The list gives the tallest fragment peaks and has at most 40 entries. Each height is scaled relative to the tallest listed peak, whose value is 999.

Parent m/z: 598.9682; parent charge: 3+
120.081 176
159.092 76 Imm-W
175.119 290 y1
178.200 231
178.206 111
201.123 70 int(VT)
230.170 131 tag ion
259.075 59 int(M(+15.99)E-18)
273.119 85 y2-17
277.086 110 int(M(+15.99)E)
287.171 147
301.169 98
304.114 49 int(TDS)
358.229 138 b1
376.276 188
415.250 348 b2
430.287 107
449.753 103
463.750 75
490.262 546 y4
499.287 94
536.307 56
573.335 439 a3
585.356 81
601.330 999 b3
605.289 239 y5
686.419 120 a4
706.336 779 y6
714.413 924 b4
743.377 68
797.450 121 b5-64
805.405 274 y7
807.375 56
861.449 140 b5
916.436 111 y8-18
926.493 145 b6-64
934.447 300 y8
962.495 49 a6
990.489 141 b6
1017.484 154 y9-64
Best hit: (+229.16)-QGWLM(+15.99)EVTDSLDR
P(correct): 99%
Also possible: n/a
Share of listed intensity explained: 81%
Bond coverage: 10 of 12
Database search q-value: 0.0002
Organism: Mus musculus
Observed mass: 1793.883 Da

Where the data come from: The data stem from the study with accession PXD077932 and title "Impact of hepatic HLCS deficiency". Origin (species): Mus musculus. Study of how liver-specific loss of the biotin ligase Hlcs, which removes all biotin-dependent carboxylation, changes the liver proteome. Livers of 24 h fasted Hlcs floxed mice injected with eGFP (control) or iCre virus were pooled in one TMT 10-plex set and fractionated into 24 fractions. Sample details: run type: fraction series; material: liver; genotype: Hlcs floxed; time: 24 h fasted; tmt mix: eGFP-injected control and iCre-injected Hlcs liver knockout; fraction: 2. For digestion, trypsin was used. Spectra were acquired by HCD fragmentation; the instrument was Orbitrap Fusion Lumos.